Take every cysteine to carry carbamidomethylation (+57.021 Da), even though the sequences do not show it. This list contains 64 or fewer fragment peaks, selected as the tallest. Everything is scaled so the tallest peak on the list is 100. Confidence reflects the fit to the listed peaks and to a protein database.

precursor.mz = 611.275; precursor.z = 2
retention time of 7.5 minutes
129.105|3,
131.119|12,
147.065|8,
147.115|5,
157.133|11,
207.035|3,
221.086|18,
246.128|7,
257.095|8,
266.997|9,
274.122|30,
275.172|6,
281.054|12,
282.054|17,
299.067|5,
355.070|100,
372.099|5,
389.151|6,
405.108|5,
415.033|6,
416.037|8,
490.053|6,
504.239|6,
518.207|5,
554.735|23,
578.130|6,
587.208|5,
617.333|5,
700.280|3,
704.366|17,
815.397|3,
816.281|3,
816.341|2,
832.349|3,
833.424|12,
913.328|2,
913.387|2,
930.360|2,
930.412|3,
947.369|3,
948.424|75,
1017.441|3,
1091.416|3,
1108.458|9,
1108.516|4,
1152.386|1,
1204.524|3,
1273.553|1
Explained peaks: 147.115 y1, 275.172 y2, 504.239 y4, 617.333 y5, 704.366 y6, 948.424 y8, 1108.458 y9, 554.735 y9^2, 274.122 b2, 389.151 b3, 832.349 b7, 947.369 b8, 815.397 y7-H2O, 930.412 y8-H2O, 1091.416 y9-NH3, 587.208 b5-H2O, 930.360 b8-NH3, 246.128 a2, 405.108 internal CDE
Putative peptide: LCDESLNDQK [99%]
Matched intensity: 44%; Stretches of unproven order: none

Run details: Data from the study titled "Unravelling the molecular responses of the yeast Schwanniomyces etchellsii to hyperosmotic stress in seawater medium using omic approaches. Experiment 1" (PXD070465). Conditions of this sample: organism: Schwanniomyces etchellsii; strain: CECT 11406; material: yeast cells. Protease used: trypsin. Measurements were performed with TripleTOF 6600+ as the instrument.